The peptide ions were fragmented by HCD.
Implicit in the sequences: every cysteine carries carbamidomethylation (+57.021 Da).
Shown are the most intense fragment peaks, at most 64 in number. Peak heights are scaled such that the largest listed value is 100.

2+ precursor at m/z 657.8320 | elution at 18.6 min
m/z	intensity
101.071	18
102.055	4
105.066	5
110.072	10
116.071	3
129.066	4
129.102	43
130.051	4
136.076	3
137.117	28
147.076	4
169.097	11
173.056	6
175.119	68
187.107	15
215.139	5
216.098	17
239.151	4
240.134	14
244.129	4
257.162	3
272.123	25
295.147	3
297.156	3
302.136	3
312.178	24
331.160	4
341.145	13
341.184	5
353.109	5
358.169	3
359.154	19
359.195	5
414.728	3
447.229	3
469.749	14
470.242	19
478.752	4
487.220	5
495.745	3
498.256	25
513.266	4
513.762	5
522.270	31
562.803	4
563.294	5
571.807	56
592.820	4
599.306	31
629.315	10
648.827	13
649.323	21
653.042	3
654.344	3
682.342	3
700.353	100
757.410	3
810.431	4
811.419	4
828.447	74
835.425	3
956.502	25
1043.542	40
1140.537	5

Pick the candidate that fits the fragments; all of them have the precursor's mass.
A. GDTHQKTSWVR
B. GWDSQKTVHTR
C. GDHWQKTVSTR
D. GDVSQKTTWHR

Candidate D. Matched b and y ions by option: 5 for A, 3 for B, 5 for C and 18 for D.

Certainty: very strong, 99%
Assignments: 101.07 [Imm-Q], 110.07 [Imm-H], 169.10 [VS-H2O internal], 173.06 [b2], 175.12 [y1], 187.11 [VS internal], 216.10 [SQ internal], 244.13 [a3], 257.16 [QK internal], 272.12 [b3], 295.15 [y2-NH3], 302.14 [DVS internal], 312.18 [y2], 331.16 [a4], 341.15 [b4-H2O], 359.15 [b4], 414.73 [y6^2], 469.75 [y7-H2O^2], 470.24 [y7-NH3^2], 478.75 [y7^2], 487.22 [b5], 498.26 [y3], 513.27 [y8-H2O^2], 513.76 [y8-NH3^2], 522.27 [y8^2], 562.80 [y9-H2O^2], 563.29 [y9-NH3^2], 571.81 [y9^2], 599.31 [y4], 629.32 [y10^2], 648.83 [precursor-H2O^2], 649.32 [precursor-NH3^2], 682.34 [y5-H2O], 700.35 [y5], 810.43 [y6-H2O], 811.42 [y6-NH3], 828.45 [y6], 956.50 [y7], 1043.54 [y8], 1140.54 [b10]